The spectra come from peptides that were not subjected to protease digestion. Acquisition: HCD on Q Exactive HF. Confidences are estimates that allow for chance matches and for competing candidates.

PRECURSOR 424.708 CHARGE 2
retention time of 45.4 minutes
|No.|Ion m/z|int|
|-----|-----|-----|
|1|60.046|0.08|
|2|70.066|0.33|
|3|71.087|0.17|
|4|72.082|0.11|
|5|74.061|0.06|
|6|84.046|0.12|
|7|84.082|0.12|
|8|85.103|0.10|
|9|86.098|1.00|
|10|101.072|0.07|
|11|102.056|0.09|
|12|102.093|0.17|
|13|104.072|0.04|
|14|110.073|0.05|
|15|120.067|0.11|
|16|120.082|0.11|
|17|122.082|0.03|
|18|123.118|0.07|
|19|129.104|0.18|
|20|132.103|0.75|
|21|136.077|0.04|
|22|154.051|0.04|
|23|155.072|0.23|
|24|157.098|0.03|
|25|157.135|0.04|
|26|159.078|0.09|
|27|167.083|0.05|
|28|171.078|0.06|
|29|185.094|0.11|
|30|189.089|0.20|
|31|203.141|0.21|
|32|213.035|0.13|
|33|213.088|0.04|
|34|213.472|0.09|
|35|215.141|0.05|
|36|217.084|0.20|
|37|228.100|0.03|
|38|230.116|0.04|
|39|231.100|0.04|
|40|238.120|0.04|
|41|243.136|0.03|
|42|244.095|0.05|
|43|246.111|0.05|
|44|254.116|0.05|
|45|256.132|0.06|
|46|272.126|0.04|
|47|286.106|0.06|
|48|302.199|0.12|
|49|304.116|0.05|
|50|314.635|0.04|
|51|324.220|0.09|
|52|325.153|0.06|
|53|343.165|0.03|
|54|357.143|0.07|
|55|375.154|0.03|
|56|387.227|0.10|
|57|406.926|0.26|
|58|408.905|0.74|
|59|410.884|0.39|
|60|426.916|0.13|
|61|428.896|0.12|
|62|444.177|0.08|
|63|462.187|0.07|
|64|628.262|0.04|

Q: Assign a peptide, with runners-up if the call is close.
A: SESASPSAL, high, 99%

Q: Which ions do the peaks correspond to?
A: y1 +L (132.103), y2 +A (203.141), y4 +PS (387.227), b2 +SE (217.084), b3 +S (304.116), b4 +A (375.154), b5 +S (462.187), b3-H2O (286.106), b4-H2O (357.143), b5-H2O (444.177), b7-H2O (628.262), a1 (60.046), a2 (189.089), internal-SAS-H2O (228.100), internal-ASP-H2O (238.120), internal-SAS (246.111), internal-SPS-H2O (254.116), internal-ASP (256.132), internal-SPS (272.126), internal-SASP (343.165), imm. P (70.066), imm. E-H2O (84.046), imm. L/I (86.098), imm. E (102.056)

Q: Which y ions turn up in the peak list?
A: y1, y2 and y4.